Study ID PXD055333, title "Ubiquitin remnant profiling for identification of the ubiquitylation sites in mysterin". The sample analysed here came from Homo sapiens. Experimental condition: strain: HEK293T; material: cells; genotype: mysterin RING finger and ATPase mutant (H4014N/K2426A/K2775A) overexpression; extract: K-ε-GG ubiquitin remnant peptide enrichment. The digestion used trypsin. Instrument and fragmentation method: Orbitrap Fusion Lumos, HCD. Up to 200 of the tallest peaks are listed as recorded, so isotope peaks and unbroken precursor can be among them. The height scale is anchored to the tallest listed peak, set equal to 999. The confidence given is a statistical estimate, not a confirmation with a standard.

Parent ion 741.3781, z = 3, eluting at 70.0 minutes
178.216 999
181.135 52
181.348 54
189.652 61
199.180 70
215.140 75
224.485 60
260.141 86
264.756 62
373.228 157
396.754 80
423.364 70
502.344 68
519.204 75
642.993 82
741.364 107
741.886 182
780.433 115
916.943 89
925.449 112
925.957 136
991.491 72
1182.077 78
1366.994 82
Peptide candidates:
1. MKIPETLEEDQQFMLK[+114.0429]K (high, 85%)
Mods: a diglycine remnant of ubiquitin on K16 | Theoretical neutral mass: 2221.1123 Da | Mass error: +0.1 ppm | Explained intensity: 25% | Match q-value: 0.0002 | Taxon: Homo sapiens
Ion assignments: 260.14 (b(2)), 373.23 (b(3)), 502.34 (y(3)), 780.43 (y(5)), 916.94 (y(14)-NH3(2+)), 925.45 (y(14)(2+)), 925.96 (y(14)(2+) isotope)